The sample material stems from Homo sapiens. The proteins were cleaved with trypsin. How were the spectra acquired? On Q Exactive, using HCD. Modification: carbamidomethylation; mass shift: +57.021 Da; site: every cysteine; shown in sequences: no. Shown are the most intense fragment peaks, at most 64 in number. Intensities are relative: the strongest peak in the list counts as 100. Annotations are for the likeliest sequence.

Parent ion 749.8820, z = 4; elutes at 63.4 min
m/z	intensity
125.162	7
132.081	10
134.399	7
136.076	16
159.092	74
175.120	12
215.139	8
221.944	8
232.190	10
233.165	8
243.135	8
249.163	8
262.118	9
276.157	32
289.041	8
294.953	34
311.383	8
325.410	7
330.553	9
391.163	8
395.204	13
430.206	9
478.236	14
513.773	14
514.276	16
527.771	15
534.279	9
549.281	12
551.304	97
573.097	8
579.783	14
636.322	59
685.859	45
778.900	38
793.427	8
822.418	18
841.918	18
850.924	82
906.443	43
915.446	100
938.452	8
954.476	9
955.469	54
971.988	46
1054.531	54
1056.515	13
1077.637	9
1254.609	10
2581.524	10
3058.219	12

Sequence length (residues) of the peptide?
Residues: 25.

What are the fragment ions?
ion	m/z
Y immonium	136.076
W immonium	159.092
y1	175.120
int. EI-CO	215.139
int. EI	243.135
b2	262.118
y4++	276.157
b3	391.163
b8++	478.236
b9++	527.771
y4-NH3	534.279
y4	551.304
y9++	579.783
y10++	636.322
y11++	685.859
y12++	778.900
y13++	822.418
y14-H2O++	841.918
y14++	850.924
y15-H2O++	906.443
y15++	915.446
b8-NH3	938.452
b8	955.469
y16++	971.988
b9	1054.531
y10-NH3	1254.609

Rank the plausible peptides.
  FNEIHSLNVLEGSWVLYELSN(deam)YRGR	98%

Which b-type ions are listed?
b2, b3, b8 and b9.